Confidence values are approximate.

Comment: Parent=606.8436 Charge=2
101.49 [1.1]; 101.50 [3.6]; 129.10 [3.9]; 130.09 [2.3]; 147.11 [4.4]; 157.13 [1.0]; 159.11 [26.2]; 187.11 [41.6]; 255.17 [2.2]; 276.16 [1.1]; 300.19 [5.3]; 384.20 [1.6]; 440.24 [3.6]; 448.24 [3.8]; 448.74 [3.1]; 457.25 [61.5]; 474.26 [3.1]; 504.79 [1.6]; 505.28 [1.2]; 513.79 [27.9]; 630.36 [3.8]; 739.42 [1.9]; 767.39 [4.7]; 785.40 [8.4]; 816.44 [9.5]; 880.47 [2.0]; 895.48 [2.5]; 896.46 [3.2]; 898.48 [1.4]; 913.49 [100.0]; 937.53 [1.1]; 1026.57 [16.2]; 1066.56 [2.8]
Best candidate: SVLPWRPTEK (99%)
Matched intensity: 94% | Taxon: Methanococcus maripaludis | Neutral mass: 1211.673 Da | Peptide ends: one end was not made by the enzyme | Order not shown by the fragments: S1-V2, P7-T8
Peak assignments:
913.49  y7
457.25  y7++
187.11  b2
513.79  y8++
159.11  a2
1026.57  y8
816.44  y6
300.19  b3
767.39  int PWRPTE
147.11  y1
129.10  y1-H2O
448.24  y7-H2O++
630.36  y5
440.24  int PWR
896.46  y7-NH3
474.26  y4
448.74  y7-NH3++
1066.56  b9
895.48  y7-H2O
130.09  y1-NH3
739.42  b6
504.79  y8-H2O++
505.28  y8-NH3++
937.53  b8
276.16  y2

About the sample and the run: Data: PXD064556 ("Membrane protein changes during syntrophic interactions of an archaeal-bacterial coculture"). The study's record names Nitratidesulfovibrio vulgaris str. Hildenborough and Methanococcus maripaludis S2. Sample details: treatment: monoculture; material: whole cells; medium: CCMA medium, anaerobic, 37 °C; time: stationary phase. Cleaved with trypsin. Instrument: Orbitrap Exploris 480, HCD.